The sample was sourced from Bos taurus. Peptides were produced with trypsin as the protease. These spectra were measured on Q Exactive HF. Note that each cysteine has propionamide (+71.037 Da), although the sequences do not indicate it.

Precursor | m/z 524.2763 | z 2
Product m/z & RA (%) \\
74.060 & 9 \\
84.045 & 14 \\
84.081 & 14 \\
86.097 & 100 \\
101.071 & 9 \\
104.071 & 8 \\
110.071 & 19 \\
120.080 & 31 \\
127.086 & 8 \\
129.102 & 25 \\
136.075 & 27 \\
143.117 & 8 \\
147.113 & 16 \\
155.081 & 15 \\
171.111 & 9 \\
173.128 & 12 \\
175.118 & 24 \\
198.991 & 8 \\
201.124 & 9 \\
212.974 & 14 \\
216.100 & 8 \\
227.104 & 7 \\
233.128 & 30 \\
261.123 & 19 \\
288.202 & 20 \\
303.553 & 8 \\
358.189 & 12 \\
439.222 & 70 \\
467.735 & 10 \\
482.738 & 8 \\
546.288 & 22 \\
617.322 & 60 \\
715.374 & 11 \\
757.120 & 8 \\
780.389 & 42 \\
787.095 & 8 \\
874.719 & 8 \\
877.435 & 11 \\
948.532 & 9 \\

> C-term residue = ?
Arginine (R).

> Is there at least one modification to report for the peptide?
None.

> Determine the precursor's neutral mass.
1046.538 Da, which is the difference m/z − 1.00728 multiplied by 2.

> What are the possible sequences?
LGPYAEELR (99%)

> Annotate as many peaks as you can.
imm L/I	86.097
y7++	439.222
y5	617.322
y6	780.389
int(PY-CO)	233.128
imm Y	136.075
y1	175.118
y4	546.288
y2	288.202
int(PY)	261.123
int(GP)	155.081
imm E-H2O	84.045
y7	877.435
y8++	467.735
b2	171.111
int(GP-CO)	127.086
a2	143.117

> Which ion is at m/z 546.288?
That's y4 at m/z 546.288, in other words the last 4 residues (EELR), charge 1+.

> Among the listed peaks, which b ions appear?
b2.